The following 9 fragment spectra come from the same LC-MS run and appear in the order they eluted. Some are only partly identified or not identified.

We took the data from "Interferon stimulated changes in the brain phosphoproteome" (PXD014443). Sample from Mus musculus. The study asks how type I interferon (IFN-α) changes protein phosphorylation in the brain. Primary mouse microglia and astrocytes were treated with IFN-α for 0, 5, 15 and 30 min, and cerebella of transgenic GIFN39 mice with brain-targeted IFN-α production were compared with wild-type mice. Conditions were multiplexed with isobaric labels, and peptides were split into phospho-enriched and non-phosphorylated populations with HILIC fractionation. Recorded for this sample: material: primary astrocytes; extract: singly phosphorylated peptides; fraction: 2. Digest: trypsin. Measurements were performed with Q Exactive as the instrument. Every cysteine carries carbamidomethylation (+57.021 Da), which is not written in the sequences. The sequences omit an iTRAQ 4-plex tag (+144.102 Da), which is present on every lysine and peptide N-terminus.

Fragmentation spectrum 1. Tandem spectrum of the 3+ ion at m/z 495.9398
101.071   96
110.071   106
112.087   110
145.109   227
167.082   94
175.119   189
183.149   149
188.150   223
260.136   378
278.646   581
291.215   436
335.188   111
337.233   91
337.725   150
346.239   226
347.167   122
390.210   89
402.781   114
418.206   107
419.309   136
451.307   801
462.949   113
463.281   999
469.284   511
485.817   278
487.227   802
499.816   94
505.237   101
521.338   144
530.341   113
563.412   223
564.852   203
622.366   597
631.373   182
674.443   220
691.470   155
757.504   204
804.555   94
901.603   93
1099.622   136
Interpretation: DSAS[+79.9663]PIQKK 0.99
Modifications: phosphorylation on S4
Observed mass: 1484.798 Da
Order taken from the database: none
Peak assignments:
ion	m/z
Q immonium	101.071
tag ion	145.109
b1	260.136
y1	291.215
y3-NH3 2+	337.725
y3 2+	346.239
b2	347.167
a3	390.210
y4 2+	402.781
b3	418.206
y5 2+	451.307
p-H3PO4 3+	463.281
y6-H3PO4 2+	485.817
b4-H3PO4	487.227
y7-H3PO4 2+	521.338
y2	563.412
y8-H3PO4 2+	564.852
y3-NH3	674.443
y3	691.470
y4	804.555
y5	901.603

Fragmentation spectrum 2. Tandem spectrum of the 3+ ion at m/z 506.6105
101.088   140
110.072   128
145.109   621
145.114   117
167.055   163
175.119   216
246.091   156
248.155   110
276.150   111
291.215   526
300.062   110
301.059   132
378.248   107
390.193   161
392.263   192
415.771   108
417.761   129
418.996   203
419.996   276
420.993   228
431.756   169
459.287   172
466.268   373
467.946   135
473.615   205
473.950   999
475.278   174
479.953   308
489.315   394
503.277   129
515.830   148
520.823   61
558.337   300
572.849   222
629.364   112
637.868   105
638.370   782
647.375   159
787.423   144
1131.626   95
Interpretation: MNLSKS[+79.9663]PTK 0.99
Modifications: phosphorylation on S6
Observed mass: 1516.810 Da
Order taken from the database: S4-K5
Peak assignments:
ion	m/z
tag ion	145.109
a1	248.155
b1	276.150
y1	291.215
b2	390.193
y2	392.263
y5-H3PO4 2+	415.771
b5 2+	431.756
y6-H3PO4 2+	459.287
b6-H3PO4 2+	466.268
p-H3PO4 3+	473.950
a3	475.278
y3	489.315
b3	503.277
y7-H3PO4 2+	515.830
y4-H3PO4	558.337
y8-H3PO4 2+	572.849

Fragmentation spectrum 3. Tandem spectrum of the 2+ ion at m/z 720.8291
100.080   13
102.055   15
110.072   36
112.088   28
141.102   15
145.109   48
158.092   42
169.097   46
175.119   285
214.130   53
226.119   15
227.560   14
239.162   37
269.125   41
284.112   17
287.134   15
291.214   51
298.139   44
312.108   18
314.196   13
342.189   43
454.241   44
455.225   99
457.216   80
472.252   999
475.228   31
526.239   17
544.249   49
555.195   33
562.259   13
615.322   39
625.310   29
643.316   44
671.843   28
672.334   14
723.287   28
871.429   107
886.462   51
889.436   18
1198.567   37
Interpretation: S[+79.9663]QDSVLDPAER 0.99
Modifications: phosphorylation on S1
Observed mass: 1439.644 Da
Order taken from the database: Q2-D3, S4-D7, P8-E10
Peak assignments:
ion	m/z
E immonium	102.055
R-NH3 immonium	112.088
int(PA-CO)	141.102
tag ion	145.109
y1-NH3	158.092
int(PA)	169.097
y1	175.119
a1	284.112
y2-NH3	287.134
int(PAE)	298.139
b1	312.108
b2-H3PO4	342.189
y4-H2O	454.241
y4-NH3	455.225
b3-H3PO4	457.216
y4	472.252
b4-H3PO4	544.249
b3	555.195
b5-H3PO4	643.316
p-H3PO4 2+	671.843
b5-H2O	723.287
b7-H3PO4	871.429
y8	886.462

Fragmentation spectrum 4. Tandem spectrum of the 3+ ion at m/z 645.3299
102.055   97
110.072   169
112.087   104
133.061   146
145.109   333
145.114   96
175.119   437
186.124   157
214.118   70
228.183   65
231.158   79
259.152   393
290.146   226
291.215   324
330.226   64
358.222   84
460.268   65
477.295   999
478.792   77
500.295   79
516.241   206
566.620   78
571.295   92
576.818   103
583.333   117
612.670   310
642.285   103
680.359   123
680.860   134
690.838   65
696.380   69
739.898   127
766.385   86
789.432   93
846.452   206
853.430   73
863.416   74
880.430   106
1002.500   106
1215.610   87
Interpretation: NVSGS[+79.9663]LKNSSDWK 0.90 or NVS[+79.9663]GSLKNSSDWK 0.05
Modifications: phosphorylation on S5
Observed mass: 1932.968 Da
Order taken from the database: S3-L6, S9-D11
Peak assignments for the leading candidate:
ion	m/z
tag ion	145.109
a1	231.158
b1	259.152
y1	291.215
a2	330.226
b2	358.222
y2-NH3	460.268
y2	477.295
b7-H3PO4 2+	478.792
b5-H3PO4	571.295
y7 2+	576.818
p-H3PO4 3+	612.670
b11-H3PO4 2+	680.359
b11-H3PO4 2+ 13C	680.860
y10-H3PO4 2+	696.380
y11-H3PO4 2+	739.898
y5	766.385
y12-H3PO4 2+	789.432
y6	880.430

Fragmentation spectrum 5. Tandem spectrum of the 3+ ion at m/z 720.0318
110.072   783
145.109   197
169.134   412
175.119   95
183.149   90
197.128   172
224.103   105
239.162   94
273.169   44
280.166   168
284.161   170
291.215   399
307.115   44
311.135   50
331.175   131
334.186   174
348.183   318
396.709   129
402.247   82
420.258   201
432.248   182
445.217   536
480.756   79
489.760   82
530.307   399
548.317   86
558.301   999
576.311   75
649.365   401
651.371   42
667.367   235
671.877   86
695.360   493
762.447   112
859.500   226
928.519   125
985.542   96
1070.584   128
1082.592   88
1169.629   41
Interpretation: ADNLHPVSPGS[+79.9663]PLTQEK 0.85 or ADNLHPVS[+79.9663]PGSPLTQEK 0.15
Modifications: phosphorylation on S11
Observed mass: 2157.074 Da
Order taken from the database: A1-D2, V7-S8, P9-S11
Peak assignments for the leading candidate:
ion	m/z
H immonium	110.072
tag ion	145.109
int(PV-CO)	169.134
int(PV)	197.128
int(PVS)	284.161
y1	291.215
b2	331.175
int(HPV)	334.186
b5 2+	348.183
b6 2+	396.709
y2-H2O	402.247
y2	420.258
b3	445.217
b8-H2O 2+	480.756
b8 2+	489.760
y3-H2O	530.307
y3	548.317
b4	558.301
y4	649.365
a5	667.367
b5	695.360
y5	762.447
y6	859.500
y7-H3PO4	928.519
y8-H3PO4	985.542
y9-H3PO4	1082.592
y10-H3PO4	1169.629

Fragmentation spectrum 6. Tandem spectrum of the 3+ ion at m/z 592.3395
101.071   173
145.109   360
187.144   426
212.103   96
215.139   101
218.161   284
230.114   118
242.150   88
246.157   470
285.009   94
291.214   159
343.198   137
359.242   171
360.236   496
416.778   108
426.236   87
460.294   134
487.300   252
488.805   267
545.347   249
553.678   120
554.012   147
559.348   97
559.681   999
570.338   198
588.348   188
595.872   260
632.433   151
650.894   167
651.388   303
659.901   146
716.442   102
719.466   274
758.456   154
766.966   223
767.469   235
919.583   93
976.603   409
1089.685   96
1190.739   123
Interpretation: TIQTLGSLSKS[+79.9663]K 0.90 or TIQTLGSLS[+79.9663]KSK 0.10
Modifications: phosphorylation on S11
Observed mass: 1773.997 Da
Order taken from the database: L5-G6, S7-S11
Peak assignments for the leading candidate:
ion	m/z
Q immonium	101.071
tag ion	145.109
int(TL-CO)	187.144
int(QT-H2O)	212.103
int(TL)	215.139
a1	218.161
int(QT)	230.114
int(IQ)	242.150
b1	246.157
y1	291.214
int(IQT)	343.198
b2	359.242
y2-H3PO4	360.236
y5-H3PO4 2+	416.778
y6-H3PO4 2+	460.294
b3	487.300
y7-H3PO4 2+	488.805
y8-H3PO4 2+	545.347
p-H3PO4 3+	559.681
b4-H2O	570.338
b4	588.348
y9-H3PO4 2+	595.872
y3-H3PO4	632.433
b10-NH3 2+	650.894
y10-H3PO4 2+	659.901
y11-H3PO4 2+	716.442
y4-H3PO4	719.466
b6	758.456
y6-H3PO4	919.583
y7-H3PO4	976.603
y8-H3PO4	1089.685
y9-H3PO4	1190.739

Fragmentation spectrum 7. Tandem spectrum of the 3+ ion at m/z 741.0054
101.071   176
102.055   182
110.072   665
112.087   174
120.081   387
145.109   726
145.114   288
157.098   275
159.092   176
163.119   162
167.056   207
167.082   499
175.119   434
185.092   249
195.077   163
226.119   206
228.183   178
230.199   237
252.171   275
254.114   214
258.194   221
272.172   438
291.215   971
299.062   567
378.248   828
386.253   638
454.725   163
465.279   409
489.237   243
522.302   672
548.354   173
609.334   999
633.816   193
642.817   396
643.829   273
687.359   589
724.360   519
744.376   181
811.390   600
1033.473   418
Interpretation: LQWDGSSDLS[+79.9663]PSDSGSSK 0.98
Modifications: phosphorylation on S10
Observed mass: 2219.994 Da
Order taken from the database: W3-D4, S6-D8, L9-S10
Peak assignments:
ion	m/z
Q immonium	101.071
tag ion	145.109
int(PS-CO)	157.098
W immonium	159.092
int(PS-H2O)	167.082
int(PS)	185.092
a1	230.199
b1	258.194
y1	291.215
y2	378.248
b2	386.253
y8 2+	454.725
y3	465.279
y9-H3PO4 2+	489.237
y4	522.302
y5	609.334
b4	687.359
y6	724.360
b5	744.376
y7	811.390
b8	1033.473

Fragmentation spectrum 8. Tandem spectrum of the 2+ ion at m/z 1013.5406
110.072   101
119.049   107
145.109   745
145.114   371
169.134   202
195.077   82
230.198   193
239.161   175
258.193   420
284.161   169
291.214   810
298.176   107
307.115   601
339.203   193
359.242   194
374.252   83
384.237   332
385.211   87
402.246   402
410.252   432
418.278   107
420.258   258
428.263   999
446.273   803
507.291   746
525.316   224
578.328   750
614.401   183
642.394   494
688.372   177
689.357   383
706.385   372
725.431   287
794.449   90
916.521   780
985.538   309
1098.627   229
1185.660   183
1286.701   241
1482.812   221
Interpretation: LTSPVTSIS[+79.9663]PIQASEK 0.98
Modifications: phosphorylation on S9
Observed mass: 2025.067 Da
Order taken from the database: P4-V5, T6-S9, P10-I11
Peak assignments:
ion	m/z
tag ion	145.109
a1	230.198
b1	258.193
int(SPV)	284.161
y1	291.214
int(PVT)	298.176
int(PIQ)	339.203
b2	359.242
int(TSPV)	385.211
y2-H2O	402.246
a3	418.278
y2	420.258
b3-H2O	428.263
b3	446.273
y3	507.291
b4-H2O	525.316
y4	578.328
a5	614.401
b5	642.394
y5-H2O	688.372
y5-NH3	689.357
y5	706.385
b6-H2O	725.431
y7	916.521
y8-H3PO4	985.538
y9-H3PO4	1098.627
y10-H3PO4	1185.660
y11-H3PO4	1286.701

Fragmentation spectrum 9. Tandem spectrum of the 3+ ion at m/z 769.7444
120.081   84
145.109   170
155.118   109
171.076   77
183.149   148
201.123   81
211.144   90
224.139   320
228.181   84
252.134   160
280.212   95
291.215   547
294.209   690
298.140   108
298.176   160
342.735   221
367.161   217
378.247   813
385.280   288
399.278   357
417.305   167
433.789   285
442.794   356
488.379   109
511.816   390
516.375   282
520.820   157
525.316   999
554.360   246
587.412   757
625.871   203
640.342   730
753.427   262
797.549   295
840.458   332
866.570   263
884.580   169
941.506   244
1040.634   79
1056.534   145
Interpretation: KVAPLSSS[+79.9663]LDTSLDFSK 0.70 or KVAPLSS[+79.9663]SLDTSLDFSK 0.25
Observed mass: 2306.211 Da
Peak assignments for the leading candidate:
ion	m/z
F immonium	120.081
tag ion	145.109
int(PL-CO)	183.149
int(LS)	201.123
int(PL)	211.144
y1	291.215
b3 2+	294.209
int(PLS)	298.176
b4 2+	342.735
y2	378.247
b5 2+	399.278
b1	417.305
b6-H2O 2+	433.789
b6 2+	442.794
a2	488.379
b2	516.375
b8-H3PO4 2+	520.820
y3	525.316
b3	587.412
y4	640.342
y5	753.427
b5	797.549
y6	840.458
b6-H2O	866.570
b6	884.580
y7	941.506
b8-H3PO4	1040.634
y8	1056.534